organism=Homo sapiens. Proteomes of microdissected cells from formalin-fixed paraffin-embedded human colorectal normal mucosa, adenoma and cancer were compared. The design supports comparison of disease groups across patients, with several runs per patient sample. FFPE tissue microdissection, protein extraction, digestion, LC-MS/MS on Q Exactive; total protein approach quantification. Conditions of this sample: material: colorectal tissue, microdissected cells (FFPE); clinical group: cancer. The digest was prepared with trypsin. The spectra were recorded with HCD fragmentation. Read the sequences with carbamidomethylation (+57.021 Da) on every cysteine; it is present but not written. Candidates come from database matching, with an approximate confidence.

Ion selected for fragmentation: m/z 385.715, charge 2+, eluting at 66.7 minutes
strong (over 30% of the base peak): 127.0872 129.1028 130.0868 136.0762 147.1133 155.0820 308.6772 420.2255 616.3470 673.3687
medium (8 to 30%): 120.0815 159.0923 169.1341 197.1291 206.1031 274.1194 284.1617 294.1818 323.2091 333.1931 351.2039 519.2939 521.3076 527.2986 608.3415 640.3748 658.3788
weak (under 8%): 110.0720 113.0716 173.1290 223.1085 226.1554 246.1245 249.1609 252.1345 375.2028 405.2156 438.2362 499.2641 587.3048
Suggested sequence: PGPVSWK
Confidence in the match: very high, 99%
Modifications: none
Source protein: Protein SCO1 homolog, mitochondrial (SCO1, O75880)
Location: 90-96
Organism: Homo sapiens
Observed mass: 769.415 Da
Order taken from the database: none
Peak assignments: 673.3687 y6, 155.0820 b2, 147.1133 y1, 420.2255 y3, 129.1028 y1-H2O, 308.6772 y5++, 616.3470 y5, 130.0868 y1-NH3, 127.0872 a2, 333.1931 y2, 169.1341 int. PV-CO, 323.2091 a4, 159.0923 imm(W), 519.2939 y4, 284.1617 int. PVS, 197.1291 int. PV, 351.2039 b4, 274.1194 int. SW, 246.1245 int. SW-CO, 252.1345 b3, 438.2362 b5